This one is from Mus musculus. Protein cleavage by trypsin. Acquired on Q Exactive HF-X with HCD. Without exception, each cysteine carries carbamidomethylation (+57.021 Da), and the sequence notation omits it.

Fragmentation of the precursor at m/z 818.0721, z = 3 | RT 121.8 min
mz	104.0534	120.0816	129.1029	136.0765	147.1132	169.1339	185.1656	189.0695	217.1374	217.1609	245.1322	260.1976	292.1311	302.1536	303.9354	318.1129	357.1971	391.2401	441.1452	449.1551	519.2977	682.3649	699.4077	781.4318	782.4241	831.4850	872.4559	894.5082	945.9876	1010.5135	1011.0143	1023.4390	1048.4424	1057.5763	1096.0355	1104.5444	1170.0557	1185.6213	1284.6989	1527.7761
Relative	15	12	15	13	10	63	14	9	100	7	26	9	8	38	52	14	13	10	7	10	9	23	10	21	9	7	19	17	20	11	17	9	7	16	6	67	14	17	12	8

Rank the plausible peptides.
- IMGMEFSEDKVQYLVYQMLK | 99%

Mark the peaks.
immonium M	104.0534
immonium F	120.0816
y1-18	129.1029
immonium Y	136.0765
y1	147.1132
internal MG	189.0695
a2	217.1374
b2	245.1322
y2	260.1976
internal QY	292.1311
b3	302.1536
internal GME	318.1129
y3	391.2401
internal MGME	449.1551
y4	519.2977
y5	682.3649
y6	781.4318
y14^2	872.4559
y7	894.5082
y15^2	945.9876
y16^2	1010.5135
y16^2 isotope	1011.0143
y8	1057.5763
y18-17^2	1096.0355
y18^2	1104.5444
y19^2	1170.0557
y9	1185.6213
y10	1284.6989

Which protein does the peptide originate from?
Mitogen-activated protein kinase 13 (Mapk13, Q9Z1B7), residues 117 to 136.

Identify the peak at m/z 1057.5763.
Assignment for m/z 1057.5763: y8, i.e. the last 8 residues (YLVYQMLK), charge 1+.

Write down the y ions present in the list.
y1, y2, y3, y4, y5, y6, y7, y8, y9, y10, y14, y15, y16, y18 and y19.

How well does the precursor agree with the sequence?
Using the theoretical m/z of 818.0702, one obtains an error of +2.3 ppm.